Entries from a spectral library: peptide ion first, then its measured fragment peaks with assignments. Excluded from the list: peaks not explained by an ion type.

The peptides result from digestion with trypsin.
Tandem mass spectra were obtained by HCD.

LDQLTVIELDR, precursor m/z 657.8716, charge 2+
101.071	36	imm. Q
175.119	27	y1
197.129	7	LT-H2O internal
201.124	17	a2
214.155	7	QL-CO internal
215.140	3	LT internal
225.124	4	IE-H2O internal
229.119	15	b2
242.150	3	QL internal
243.134	3	IE internal
244.093	14	DQ internal
273.119	2	y2-NH3
290.146	5	y2
329.182	7	a3
339.167	2	b3-H2O
340.149	4	b3-NH3
357.177	36	b3
386.204	4	y3-NH3
403.230	9	y3
442.267	3	QLTV internal
443.249	3	TVIE internal
532.273	20	y4
534.806	7	y9-H2O++
553.298	3	b5-H2O
645.357	50	y5
744.426	44	y6
845.473	100	y7
940.544	5	y8-H2O
958.557	44	y8
1069.588	9	y9-NH3
1086.616	11	y9
1201.640	12	y10
Reliability: 0.99

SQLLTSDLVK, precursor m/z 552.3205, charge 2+
129.102	4	y1-H2O
130.086	4	y1-NH3
147.113	10	y1
188.103	4	a2
199.071	10	b2-NH3
216.098	100	b2
246.181	9	y2
304.114	10	TSD internal
312.156	6	b3-NH3
316.150	5	SDL internal
329.182	19	b3
359.266	6	y3
417.198	18	LTSD internal
474.291	4	y4
499.799	5	y9-H2O++
561.325	12	y5
662.372	37	y6
757.446	4	y7-H2O
775.456	39	y7
870.529	3	y8-H2O
888.541	48	y8
999.575	6	y9-NH3
Reliability: 0.99

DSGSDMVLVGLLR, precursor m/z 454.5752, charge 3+
104.053	13	imm. M
143.118	2	GL-CO internal
145.061	2	SG internal
158.093	5	y1-NH3
171.113	3	GL internal
175.071	18	a2
175.119	24	y1
185.056	6	b2-H2O
185.165	9	VL-CO internal
203.066	9	b2
213.159	4	VL internal
219.080	3	DM-CO internal
242.077	9	b3-H2O
247.075	6	DM internal
260.088	5	b3
270.181	5	LVG internal
271.176	10	y2-NH3
279.192	2	y5++
284.197	2	GLL internal
288.204	7	y2
329.109	7	b4-H2O
334.107	3	SDM internal
346.144	2	DMV internal
347.119	7	b4
384.261	2	y3-NH3
391.129	2	GSDM internal
401.287	9	y3
441.282	5	y4-NH3
444.136	10	b5-H2O
458.309	100	y4
462.148	13	b5
540.351	3	y5-NH3
557.377	68	y5
575.178	8	b6-H2O
593.188	17	b6
670.461	42	y6
674.243	5	b7-H2O
692.256	8	b7
769.528	5	y7
805.344	2	b8
Reliability: 0.99

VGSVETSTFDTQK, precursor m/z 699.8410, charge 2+
129.102	18	a2
147.113	17	y1
157.098	41	b2
159.113	55	SV-CO internal
187.108	9	SV internal
201.123	12	VE-CO internal
211.108	6	VE-H2O internal
216.134	10	a3
226.119	70	b3-H2O
229.119	18	VE internal
230.114	7	TQ internal
244.129	62	b3
257.160	7	y2-H2O
258.145	14	y2-NH3
275.171	7	y2
325.188	19	b4-H2O
364.150	9	TFD internal
373.171	10	GSVE internal
376.219	39	y3
491.247	28	y4
638.314	27	y5
739.365	30	y6
826.395	42	y7
927.443	100	y8
1038.476	37	y9-H2O
1056.485	94	y9
1155.556	20	y10
1242.588	9	y11
1299.609	21	y12
Reliability: 0.99

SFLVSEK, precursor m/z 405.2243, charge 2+
102.055	1	imm. E
120.081	25	imm. F
129.102	11	y1-H2O
130.087	5	y1-NH3
147.113	16	y1
185.165	7	LV-CO internal
187.108	1	VS internal
189.087	2	SE-CO internal
207.113	100	a2
213.160	6	LV internal
217.083	2	SE internal
233.165	4	FL-CO internal
235.108	15	b2
258.145	7	y2-H2O
261.160	2	FL internal
276.155	7	y2
282.182	1	LVS-H2O internal
300.192	3	LVS internal
345.178	2	y3-H2O
348.193	2	b3
363.188	32	y3
444.247	2	y4-H2O
462.256	19	y4
557.330	1	y5-H2O
575.340	29	y5
722.410	2	y6
Reliability: 0.99